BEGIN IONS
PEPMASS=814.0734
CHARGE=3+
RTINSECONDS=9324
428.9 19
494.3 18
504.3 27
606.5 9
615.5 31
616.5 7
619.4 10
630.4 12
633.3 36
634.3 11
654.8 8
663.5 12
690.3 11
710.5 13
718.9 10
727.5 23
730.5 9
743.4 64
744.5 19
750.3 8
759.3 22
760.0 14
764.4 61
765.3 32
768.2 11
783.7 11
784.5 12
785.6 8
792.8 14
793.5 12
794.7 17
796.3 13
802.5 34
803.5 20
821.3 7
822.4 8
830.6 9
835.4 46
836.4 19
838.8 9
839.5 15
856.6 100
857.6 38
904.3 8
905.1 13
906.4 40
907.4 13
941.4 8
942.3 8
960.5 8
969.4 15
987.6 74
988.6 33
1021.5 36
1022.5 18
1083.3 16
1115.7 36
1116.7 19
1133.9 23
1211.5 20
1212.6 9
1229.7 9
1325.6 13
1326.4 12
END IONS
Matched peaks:
504.3 y4
633.3 y5 +E
764.4 y6 +M
835.4 y7 +A
906.4 y8 +A
1021.5 y9 +D
1211.5 y10 +W[Trp->Kynurenin]
1325.6 y11 +N
663.5 y11²⁺
727.5 y12²⁺ +Q
792.8 y13²⁺ +M
630.4 b4
743.4 b5 +I
856.6 b6 +L
987.6 b7 +M
1115.7 b8 +Q
1229.7 b9 +N
615.5 b9²⁺
710.5 b10²⁺ +W[Trp->Kynurenin]
768.2 b11²⁺ +D
904.3 b14²⁺ +AAM
1083.3 b17²⁺ +EDL
794.7 b12-H2O²⁺
606.5 y10²⁺ or b9-H2O²⁺
634.3 y5+i
744.5 b5+i
765.3 y6+i
836.4 y7+i
857.6 b6+i
907.4 y8+i
988.6 b7+i
1022.5 y9+i
1116.7 b8+i
1212.6 y10+i
1326.4 y11+i
Matches:
- [TMT6plex]-LASEILMQNW[Trp->Kynurenin]DAAMEDLTR - strong
Chemical formula: C101[13C]4H171N26[15N]O35S2
Error: +0.3 ppm
Explained intensity: 72%
Cleavages seen: 13 of 18
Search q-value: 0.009
Order not fixed by the main ion series: L1-E4, D16-L17, T18-R19

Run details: The sample originates from Homo sapiens. The protease here was trypsin. Note that the data were acquired on Orbitrap Fusion Lumos with CID fragmentation. Fragments were measured at unit resolution, so match them within 0.5 m/z.